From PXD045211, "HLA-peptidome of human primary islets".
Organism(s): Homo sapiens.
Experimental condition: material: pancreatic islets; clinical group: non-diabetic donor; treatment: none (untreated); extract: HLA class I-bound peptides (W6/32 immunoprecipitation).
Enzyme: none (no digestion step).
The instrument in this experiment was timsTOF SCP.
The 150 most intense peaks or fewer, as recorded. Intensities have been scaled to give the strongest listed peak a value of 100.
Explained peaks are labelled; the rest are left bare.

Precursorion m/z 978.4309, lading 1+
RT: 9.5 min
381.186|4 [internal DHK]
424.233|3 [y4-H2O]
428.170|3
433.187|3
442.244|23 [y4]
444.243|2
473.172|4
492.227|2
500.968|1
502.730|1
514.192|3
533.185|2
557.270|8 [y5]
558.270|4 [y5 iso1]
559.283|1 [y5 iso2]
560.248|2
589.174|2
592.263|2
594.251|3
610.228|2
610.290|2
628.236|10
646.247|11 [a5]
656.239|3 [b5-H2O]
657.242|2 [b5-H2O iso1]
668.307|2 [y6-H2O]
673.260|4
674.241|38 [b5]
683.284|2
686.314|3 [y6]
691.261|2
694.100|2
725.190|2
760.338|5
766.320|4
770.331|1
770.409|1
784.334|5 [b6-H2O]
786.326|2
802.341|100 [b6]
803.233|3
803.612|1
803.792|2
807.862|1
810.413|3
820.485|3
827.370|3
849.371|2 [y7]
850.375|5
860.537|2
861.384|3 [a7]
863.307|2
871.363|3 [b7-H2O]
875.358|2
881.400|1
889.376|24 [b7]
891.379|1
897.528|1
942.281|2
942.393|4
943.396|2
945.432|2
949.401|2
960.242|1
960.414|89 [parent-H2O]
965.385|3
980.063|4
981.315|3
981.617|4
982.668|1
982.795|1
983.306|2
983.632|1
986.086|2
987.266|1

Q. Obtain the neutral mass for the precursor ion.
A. Evaluating 1 × (m/z − 1.00728) gives 977.424 Da.

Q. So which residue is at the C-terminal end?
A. Alanine (A).

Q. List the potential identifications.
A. EYEDHKSA [0.99]

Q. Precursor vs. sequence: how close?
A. Calculated m/z 978.4163 implies an error of +14.9 ppm.

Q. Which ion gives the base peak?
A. The ion at m/z 802.341 is b6, corresponding to the first 6 residues (EYEDHK), charge 1+.